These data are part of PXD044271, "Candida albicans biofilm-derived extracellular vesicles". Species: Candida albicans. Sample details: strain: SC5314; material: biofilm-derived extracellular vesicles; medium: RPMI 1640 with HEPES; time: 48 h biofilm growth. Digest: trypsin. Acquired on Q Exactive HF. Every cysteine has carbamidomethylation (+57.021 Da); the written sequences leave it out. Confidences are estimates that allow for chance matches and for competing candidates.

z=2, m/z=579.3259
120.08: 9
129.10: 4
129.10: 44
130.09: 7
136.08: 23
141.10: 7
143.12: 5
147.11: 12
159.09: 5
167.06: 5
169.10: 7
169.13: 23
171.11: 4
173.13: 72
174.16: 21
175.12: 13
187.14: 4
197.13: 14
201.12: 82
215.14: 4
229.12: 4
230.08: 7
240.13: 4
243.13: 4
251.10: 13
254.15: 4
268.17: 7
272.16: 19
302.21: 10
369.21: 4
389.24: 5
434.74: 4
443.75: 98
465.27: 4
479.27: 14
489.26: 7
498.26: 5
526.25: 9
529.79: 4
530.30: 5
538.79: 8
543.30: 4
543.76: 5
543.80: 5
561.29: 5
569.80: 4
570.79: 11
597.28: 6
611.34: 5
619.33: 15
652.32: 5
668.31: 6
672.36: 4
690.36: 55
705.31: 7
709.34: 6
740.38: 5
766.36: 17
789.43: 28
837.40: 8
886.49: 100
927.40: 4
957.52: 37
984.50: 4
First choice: SLAPVATELEK, 0.99
Modifications: none
Chemical formula: C51H88N12O18
Error: +2.8 ppm
Source protein: Phosphoglycerate kinase (PGK1, P46273)
Species: Candida albicans
Specificity: one end was not made by the enzyme
Stretches of unproven order: S1-L2, T7-E8, L9-E10
Matched peaks: 147.11 y1 +K | 389.24 y3 +LE | 619.33 y5 +TE | 690.36 y6 +A | 789.43 y7 +V | 886.49 y8 +P | 443.75 y8^2 | 957.52 y9 +A | 479.27 y9^2 | 201.12 b2 +SL | 272.16 b3 +A | 369.21 b4 +P | 129.10 y1-H2O | 130.09 y1-NH3 | 672.36 y6-H2O | 434.74 y8-H2O^2 | 254.15 b3-H2O | 173.13 a2 | 141.10 int. AP-CO | 143.12 int. VA-CO | 169.10 int. AP | 169.13 int. PV-CO | 171.11 int. VA | 197.13 int. PV | 215.14 int. EL-CO | 243.13 int. EL | 268.17 int. APV | 498.26 int. PVATE | 611.34 int. PVATEL